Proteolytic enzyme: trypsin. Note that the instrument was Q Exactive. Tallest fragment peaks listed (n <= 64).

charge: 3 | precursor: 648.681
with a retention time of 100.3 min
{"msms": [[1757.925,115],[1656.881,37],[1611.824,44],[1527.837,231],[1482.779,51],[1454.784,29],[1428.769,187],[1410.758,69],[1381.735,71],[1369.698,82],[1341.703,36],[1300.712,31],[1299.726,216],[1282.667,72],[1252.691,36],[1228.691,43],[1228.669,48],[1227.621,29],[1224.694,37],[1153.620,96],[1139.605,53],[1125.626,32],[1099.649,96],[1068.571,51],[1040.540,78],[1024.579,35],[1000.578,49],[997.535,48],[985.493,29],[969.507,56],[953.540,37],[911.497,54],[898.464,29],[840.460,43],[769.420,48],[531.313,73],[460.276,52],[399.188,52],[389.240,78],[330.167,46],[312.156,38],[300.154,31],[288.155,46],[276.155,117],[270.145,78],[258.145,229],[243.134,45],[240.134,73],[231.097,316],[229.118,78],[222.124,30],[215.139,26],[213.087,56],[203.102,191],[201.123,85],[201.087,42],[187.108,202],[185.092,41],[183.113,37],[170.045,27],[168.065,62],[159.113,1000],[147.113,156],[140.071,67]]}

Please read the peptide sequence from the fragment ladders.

With a charge of 3+, the precursor at m/z 648.681 amounts to 1943.021 Da as a neutral molecule.

y series, C-terminal end first, starting from the mass of water plus a proton (19.018):
y1 147.113: +128.095 = K
y2 276.155: +129.042 = E
y3 389.240: +113.085 = L/I
y4 460.276: +71.036 = A
y5 531.313: +71.037 = A
y ion 1000.578: +469.265 = a gap, left open
y ion 1099.649: +99.071 = V
y ion 1228.691: +129.042 = E
y ion 1299.726: +71.035 = A
y ion 1428.769: +129.043 = E
y ion 1527.837: +99.068 = V
y ion 1656.881: +129.044 = E
y ion 1757.925: +101.044 = T
What remains between the final y ion and the whole peptide (MH+)? 186.10 = a mass that would fit S + V

The b series is read from the N-terminus and starts from a proton (1.007):
b2 187.108: +186.101 = a mass that would fit S + V
b3 288.155: +101.047 = T

These steps get as far as [gap 186.101]TEVEAEV[gap 469.265]AALEK, leaving the gaps open. L stands for leucine or isoleucine, which have the same mass.

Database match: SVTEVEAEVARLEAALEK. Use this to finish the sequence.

The gap of 186.101 is SV, calculated 186.100.
The gap of 469.265 is ARLE, calculated 469.265.
Peptide mass: 1943.021 Da (calculated).

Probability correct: 99%
Peak annotations: 147.113 = y1 | 159.113 = a2 | 183.113 = int. VT-H2O | 187.108 = b2 | 201.087 = int. EA | 201.123 = int. VT | 203.102 = int. TE-CO | 213.087 = int. TE-H2O | 215.139 = int. LE-CO | 229.118 = int. EV | 231.097 = int. TE | 243.134 = int. LE | 258.145 = y2-H2O | 270.145 = b3-H2O | 276.155 = y2 | 288.155 = b3 | 300.154 = int. VEA | 312.156 = int. VTE-H2O | 330.167 = int. VTE | 389.240 = y3 | 399.188 = b4-H2O | 460.276 = y4 | 531.313 = y5 | 1000.578 = y9 | 1099.649 = y10 | 1228.691 = y11 | 1299.726 = y12 | 1410.758 = y13-H2O | 1428.769 = y13 | 1527.837 = y14 | 1656.881 = y15 | 1757.925 = y16